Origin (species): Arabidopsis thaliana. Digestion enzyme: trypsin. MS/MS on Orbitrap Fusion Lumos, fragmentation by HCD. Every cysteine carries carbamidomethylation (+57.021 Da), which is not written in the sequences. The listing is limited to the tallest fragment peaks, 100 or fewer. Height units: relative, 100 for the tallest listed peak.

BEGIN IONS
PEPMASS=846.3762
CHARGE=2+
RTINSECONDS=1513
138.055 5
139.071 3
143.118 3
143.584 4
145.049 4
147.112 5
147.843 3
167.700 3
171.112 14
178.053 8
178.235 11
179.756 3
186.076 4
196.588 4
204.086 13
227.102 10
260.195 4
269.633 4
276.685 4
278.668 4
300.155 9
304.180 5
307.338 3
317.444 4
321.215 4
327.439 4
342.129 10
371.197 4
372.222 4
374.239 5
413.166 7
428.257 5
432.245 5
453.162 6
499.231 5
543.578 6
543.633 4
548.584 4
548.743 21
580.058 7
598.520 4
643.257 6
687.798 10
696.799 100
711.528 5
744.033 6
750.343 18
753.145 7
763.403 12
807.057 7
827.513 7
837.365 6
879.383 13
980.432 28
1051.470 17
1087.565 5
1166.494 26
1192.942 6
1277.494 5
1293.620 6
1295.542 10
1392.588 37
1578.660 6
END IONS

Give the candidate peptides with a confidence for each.
#1 IGEPEDATESCENLK - 0.99

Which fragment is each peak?
147.112,y1
260.195,y2
374.239,y3
750.343,y6
879.383,y7
980.432,y8
1051.470,y9
1166.494,y10
1295.542,y11
1392.588,y12
696.799,y12++
1578.660,y14
171.112,b2
300.155,b3
687.798,y12-H2O++
143.118,a2
837.365,precursor-H2O++
227.102,internal-EP
342.129,internal-PED
413.166,internal-GEPE
643.257,internal-PEDATE

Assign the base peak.
The signal at m/z 696.799 is annotated y12++: the last 12 residues (PEDATESCENLK), charge 2+.

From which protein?
Elongator complex protein 1 (ELP1, Q9FNA4), residues 267 to 281; it is shared, with other genes numbering 4.

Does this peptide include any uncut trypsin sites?
No missed sites.

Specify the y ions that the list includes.
y1, y2, y3, y6, y7, y8, y9, y10, y11, y12 and y14.